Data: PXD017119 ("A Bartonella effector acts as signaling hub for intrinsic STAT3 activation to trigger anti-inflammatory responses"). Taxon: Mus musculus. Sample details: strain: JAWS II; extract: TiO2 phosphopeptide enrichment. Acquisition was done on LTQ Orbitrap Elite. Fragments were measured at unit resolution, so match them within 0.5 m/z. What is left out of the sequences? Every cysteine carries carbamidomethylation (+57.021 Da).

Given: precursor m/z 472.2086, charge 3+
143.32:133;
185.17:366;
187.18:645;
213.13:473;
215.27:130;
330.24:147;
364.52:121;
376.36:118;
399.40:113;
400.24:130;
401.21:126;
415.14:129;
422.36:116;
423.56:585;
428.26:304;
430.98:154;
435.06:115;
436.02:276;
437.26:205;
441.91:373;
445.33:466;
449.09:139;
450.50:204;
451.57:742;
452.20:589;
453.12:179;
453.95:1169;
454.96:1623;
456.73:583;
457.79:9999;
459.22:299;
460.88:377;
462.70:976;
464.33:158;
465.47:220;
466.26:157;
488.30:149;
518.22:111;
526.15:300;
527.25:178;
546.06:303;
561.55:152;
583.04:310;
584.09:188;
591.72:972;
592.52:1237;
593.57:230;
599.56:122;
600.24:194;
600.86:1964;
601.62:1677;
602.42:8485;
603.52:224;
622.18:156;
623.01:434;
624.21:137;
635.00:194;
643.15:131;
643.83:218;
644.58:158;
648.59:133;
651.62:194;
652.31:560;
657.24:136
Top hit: LMQS(ph)M(ox)EQPQVK
Chance of being right: 0.45
Other contenders: LM(ox)QS(ph)MEQPQVK (confidence 0.10); ILCTDCAT(ph)RPK (confidence 0.10)
Explained peaks under the best match: {"y10-H3PO4++": 602.42}